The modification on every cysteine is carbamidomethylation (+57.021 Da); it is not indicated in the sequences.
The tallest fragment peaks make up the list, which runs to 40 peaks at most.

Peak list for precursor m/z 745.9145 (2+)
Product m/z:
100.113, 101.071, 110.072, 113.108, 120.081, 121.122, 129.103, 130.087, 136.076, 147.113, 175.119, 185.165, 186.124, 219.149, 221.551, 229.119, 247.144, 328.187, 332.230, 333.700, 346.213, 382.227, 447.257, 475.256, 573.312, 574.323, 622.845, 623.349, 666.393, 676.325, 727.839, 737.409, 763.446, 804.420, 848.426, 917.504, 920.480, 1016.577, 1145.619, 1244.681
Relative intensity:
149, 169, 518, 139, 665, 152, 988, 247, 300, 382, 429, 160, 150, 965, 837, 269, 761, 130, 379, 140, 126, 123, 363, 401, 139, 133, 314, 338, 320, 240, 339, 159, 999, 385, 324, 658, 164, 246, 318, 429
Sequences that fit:
  FVVEVIKNDDGKK | 99%
Modified residues: none | Chemical formula: C67H111N17O21 | Precursor error: +0.3 ppm | Backbone bonds with an ion: 9 of 12 | Source protein: Complement component 1 Q subcomponent-binding protein, mitochondrial (C1QBP, Q07021) | Residues: 168-180 | Organism: Homo sapiens
Annotation:
ion	m/z
imm F	120.08
y_1-18	129.10
y_1-17	130.09
y_1	147.11
GK internal	186.12
a_2	219.15
VE internal	229.12
b_2	247.14
VVE internal	328.19
y_3	332.23
b_3	346.21
y_4	447.26
b_4	475.26
y_10^2+	573.31
b_5	574.32
y_11^2+	622.85
y_11^2+ 13C	623.35
y_6	676.33
precursor-17^2+	737.41
y_7	804.42
y_8	917.50
y_9	1016.58
y_10	1145.62
y_11	1244.68

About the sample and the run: In terms of species, the sample is from Homo sapiens. The sample: material: kidney tissue; method: LC-MS/MS, Q Exactive HF. Fragmentation: HCD.